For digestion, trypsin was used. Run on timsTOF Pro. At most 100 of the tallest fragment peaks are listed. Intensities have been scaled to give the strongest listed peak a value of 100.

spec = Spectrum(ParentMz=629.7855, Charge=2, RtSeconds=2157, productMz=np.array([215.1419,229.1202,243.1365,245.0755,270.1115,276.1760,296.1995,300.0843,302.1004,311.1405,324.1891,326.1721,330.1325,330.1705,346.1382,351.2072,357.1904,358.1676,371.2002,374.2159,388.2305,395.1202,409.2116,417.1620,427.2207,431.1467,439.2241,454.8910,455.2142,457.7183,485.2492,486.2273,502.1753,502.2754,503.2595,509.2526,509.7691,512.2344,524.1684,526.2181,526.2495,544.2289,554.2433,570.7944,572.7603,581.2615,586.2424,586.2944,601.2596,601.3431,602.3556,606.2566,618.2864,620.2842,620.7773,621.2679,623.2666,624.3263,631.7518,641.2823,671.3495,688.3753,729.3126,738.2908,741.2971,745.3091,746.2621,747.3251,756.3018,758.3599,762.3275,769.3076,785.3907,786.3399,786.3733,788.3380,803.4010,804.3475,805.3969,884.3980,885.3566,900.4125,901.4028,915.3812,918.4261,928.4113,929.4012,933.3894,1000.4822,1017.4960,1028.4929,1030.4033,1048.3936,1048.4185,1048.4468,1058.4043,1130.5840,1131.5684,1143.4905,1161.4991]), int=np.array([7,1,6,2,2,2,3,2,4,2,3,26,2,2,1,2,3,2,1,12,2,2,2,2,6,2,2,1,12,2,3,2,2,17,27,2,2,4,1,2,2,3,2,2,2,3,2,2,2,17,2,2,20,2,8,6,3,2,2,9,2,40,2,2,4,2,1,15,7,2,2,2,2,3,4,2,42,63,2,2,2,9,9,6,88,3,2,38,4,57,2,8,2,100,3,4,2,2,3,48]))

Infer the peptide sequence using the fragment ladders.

The precursor ion (m/z 629.7855, charge 2+) has a neutral mass of 1257.556 Da.

Take water plus a proton (19.018) as the start and read the y series from the C-terminus:
y 374.2159: +355.1981 = a stretch of undetermined residues
y 503.2595: +129.0436 = E
y 618.2864: +115.0269 = D
y 747.3251: +129.0387 = E
y 804.3475: +57.0224 = G
y 933.3894: +129.0419 = E
y 1048.4185: +115.0291 = D
y 1161.4991: +113.0806 = L/I
From the final y ion to the whole peptide (MH+): 97.06 = P

Reading from the N-terminal end, the b series starts at a proton (1.007):
b 326.1721: +325.1648 = a stretch of undetermined residues
b 455.2142: +129.0421 = E
b 512.2344: +57.0202 = G
b 641.2823: +129.0479 = E
b 756.3018: +115.0195 = D
b 885.3566: +129.0548 = E
Step from the last b ion to MH+ less water: 355.20 = a stretch of undetermined residues

The steps fix PLDEGEDE[355.1981 Da], where a mass stands for residues that they leave open. Read L as L or I.

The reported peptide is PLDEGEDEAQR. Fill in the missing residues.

355.1981 = AQR (calculated 355.197)
Its calculated mass is 1257.547 Da, and the precursor gives 1257.556.

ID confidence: firm, 99%
Explained peaks:
374.2159,y3
503.2595,y4
618.2864,y5
747.3251,y6
804.3475,y7
933.3894,y8
1048.4185,y9
1161.4991,y10
581.2615,y10++
326.1721,b3
455.2142,b4
512.2344,b5
641.2823,b6
756.3018,b7
885.3566,b8
357.1904,y3-NH3
485.2492,y4-H2O
486.2273,y4-NH3
601.2596,y5-NH3
729.3126,y6-H2O
786.3399,y7-H2O
915.3812,y8-H2O
1030.4033,y9-H2O
1143.4905,y10-H2O
623.2666,b6-H2O
738.2908,b7-H2O
427.2207,a4
620.7773,precursor-H2O++
621.2679,precursor-NH3++
229.1202,internal LD
245.0755,internal DE
302.1004,internal DEG